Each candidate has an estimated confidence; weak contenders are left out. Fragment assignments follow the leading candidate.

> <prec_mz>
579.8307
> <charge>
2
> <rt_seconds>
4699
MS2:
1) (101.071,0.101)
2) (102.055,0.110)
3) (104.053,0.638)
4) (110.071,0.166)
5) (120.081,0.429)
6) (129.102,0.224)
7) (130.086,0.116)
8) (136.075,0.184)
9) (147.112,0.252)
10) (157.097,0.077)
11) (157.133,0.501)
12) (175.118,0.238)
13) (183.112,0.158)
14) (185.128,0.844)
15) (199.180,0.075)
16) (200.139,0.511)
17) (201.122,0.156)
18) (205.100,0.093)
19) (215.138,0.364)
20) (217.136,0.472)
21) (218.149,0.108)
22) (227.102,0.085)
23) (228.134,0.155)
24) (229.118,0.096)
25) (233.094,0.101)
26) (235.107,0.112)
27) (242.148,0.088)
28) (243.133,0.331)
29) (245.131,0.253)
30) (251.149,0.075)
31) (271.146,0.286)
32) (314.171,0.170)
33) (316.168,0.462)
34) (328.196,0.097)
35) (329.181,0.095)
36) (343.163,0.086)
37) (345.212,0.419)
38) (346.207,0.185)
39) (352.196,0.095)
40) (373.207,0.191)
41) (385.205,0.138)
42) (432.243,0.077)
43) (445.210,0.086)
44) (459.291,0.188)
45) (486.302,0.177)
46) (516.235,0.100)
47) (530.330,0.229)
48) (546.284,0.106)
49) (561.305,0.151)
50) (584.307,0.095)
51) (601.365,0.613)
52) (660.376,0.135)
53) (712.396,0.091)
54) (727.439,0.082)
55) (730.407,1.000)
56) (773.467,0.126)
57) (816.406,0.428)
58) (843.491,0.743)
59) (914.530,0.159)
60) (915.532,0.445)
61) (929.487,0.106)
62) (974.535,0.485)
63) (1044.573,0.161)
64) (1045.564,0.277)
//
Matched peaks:
  101.071 immonium Q
  102.055 immonium E
  104.053 immonium M
  129.102 y1-H2O+
  130.086 y1-NH3+
  147.112 y1+
  157.133 a2+
  185.128 b2+
  200.139 y2-H2O+
  201.122 y2-NH3+
  215.138 internal LE-CO
  217.136 internal ML-CO
  218.149 y2+
  242.148 internal LQ
  243.133 internal LE
  245.131 internal ML
  314.171 internal LEA
  316.168 b3+
  328.196 y3-H2O+
  329.181 y3-NH3+
  346.207 y3+
  385.205 internal LEAA
  445.210 internal AMLE
  459.291 y4+
  530.330 y5+
  601.365 y6+
  712.396 y7-H2O+
  730.407 y7+
  843.491 y8+
  974.535 y9+
  1045.564 y10+
Candidate: LAMLEAALQAK, 0.99
Elemental formula: C51H91N13O15S; Precursor error: -0.8 ppm; Explained intensity: 64%; Bonds covered: 10 of 10; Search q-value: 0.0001; Source protein: Uncharacterized protein (AXG93_3911s1130, A0A176W470); Taxon: Marchantia polymorpha; Order not shown by the fragments: none

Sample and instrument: Sampled organism(s): Marchantia polymorpha. Proteins were digested with trypsin. Precursors were fragmented using HCD; instrument: Q Exactive Plus.